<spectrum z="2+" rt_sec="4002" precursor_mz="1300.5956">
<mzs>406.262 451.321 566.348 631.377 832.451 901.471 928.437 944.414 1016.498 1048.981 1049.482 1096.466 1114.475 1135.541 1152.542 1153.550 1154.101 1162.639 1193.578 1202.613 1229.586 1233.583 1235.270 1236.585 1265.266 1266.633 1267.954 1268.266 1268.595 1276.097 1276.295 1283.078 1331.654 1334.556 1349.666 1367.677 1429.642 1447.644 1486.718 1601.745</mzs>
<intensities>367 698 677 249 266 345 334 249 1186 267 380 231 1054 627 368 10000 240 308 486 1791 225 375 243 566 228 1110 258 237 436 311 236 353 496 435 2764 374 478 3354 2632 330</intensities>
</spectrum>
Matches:
#1 [+304.2071]-TPQSNS[+79.9663]DGYIPQC[+57.0215]SDDK[+304.2071]: 75%
#2 [+304.2071]-TPQS[+79.9663]NSDGYIPQC[+57.0215]SDDK[+304.2071]: 25%
Localization is not certain.
Source protein: Tudor staphylococcal nuclease (PF3D7_1136300, Q8II01) | Location: 478-494 | Taxon: Plasmodium falciparum | Observed mass: 2599.177 Da
Fragment assignments for the leading candidate: {"451.321": "y1+", "566.348": "y2+", "928.437": "y5+", "1153.550": "y7+", "1266.633": "y8+", "1486.718": "y10+", "1601.745": "y11+", "406.262": "b1+", "631.377": "b3+", "832.451": "b5+", "1114.475": "b7+", "1334.556": "b9+", "1447.644": "b10+", "1135.541": "y7-H2O+", "1048.981": "y16-H3PO4++", "901.471": "b6-H3PO4+", "1016.498": "b7-H3PO4+", "1096.466": "b7-H2O+", "1236.585": "b9-H3PO4+", "1349.666": "b10-H3PO4+", "1429.642": "b10-H2O+", "1049.482": "y16-H3PO4++ M+1"}

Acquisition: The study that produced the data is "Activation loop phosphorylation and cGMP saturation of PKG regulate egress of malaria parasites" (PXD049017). Taxonomy: Plasmodium falciparum 3D7. Conditions of this sample: strain: 3D7; material: schizonts; treatment: compound 2 for 2 h then washout for 15 min; extract: phosphopeptides (SMOAC TiO2 and Fe-NTA), high pH reversed-phase fraction; tmt mix: PKG-GFP control, pkg T695A and pkg T695E lines (rapamycin treated), 3 biological x 2 technical replicates; fraction: 4. Enzyme used for proteolysis: trypsin. Recorded with CID fragmentation (instrument: Orbitrap Eclipse).